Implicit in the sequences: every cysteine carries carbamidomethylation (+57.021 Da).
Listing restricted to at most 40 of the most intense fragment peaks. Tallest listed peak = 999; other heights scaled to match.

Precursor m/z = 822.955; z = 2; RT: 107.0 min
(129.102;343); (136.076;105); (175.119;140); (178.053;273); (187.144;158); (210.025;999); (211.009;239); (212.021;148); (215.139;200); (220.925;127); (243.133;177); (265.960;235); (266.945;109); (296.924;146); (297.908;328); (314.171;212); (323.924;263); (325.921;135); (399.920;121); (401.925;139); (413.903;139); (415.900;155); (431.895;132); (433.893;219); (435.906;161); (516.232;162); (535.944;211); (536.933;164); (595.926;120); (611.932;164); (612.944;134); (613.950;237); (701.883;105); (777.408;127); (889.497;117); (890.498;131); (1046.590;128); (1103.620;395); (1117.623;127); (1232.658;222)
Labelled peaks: 175.119 -> y1+ +R, 1103.620 -> y9+, 1232.658 -> y10+ +E, 701.883 -> y12++ +AV, 243.133 -> b2+ +IE, 314.171 -> b3+ +A, 215.139 -> a2+
Best match: IEAVEPDKNLITFR
Estimated probability: 0.80

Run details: The sample was sourced from Arabidopsis thaliana. Experimental condition: material: seedlings, GFP immunoprecipitate. The protein sample was treated with trypsin for digestion. The peptides were measured on Q Exactive Plus.